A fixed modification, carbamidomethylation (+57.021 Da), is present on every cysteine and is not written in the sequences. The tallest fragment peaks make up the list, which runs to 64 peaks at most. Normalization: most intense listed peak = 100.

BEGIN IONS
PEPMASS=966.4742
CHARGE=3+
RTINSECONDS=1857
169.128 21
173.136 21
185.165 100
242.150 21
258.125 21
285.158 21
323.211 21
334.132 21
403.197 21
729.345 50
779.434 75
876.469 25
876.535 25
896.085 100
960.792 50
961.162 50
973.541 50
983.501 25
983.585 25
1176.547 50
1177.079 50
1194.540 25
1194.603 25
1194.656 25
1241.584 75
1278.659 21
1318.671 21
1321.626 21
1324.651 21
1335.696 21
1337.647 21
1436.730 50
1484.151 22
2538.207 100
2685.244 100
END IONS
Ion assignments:
779.434  y7
1194.603  y12
1436.730  y14
983.501  y19^2+
1176.547  y23^2+
2538.207  y25
2685.244  y26
185.165  a2
960.792  p-NH3^3+
Match: LVFGEGDDVEDTLANKGSGVDAYLDAVK
Confidence in the match: 0.90
Mods: none
Molecular formula: C126H197N31O47
Monoisotopic mass: 2896.3978 Da
Error: +1.0 ppm
Share of listed intensity explained: 41%

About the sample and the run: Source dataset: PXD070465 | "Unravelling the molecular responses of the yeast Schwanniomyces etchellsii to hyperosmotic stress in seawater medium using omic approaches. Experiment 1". Enzymatic digestion was performed using trypsin. Instrument = TripleTOF 6600+.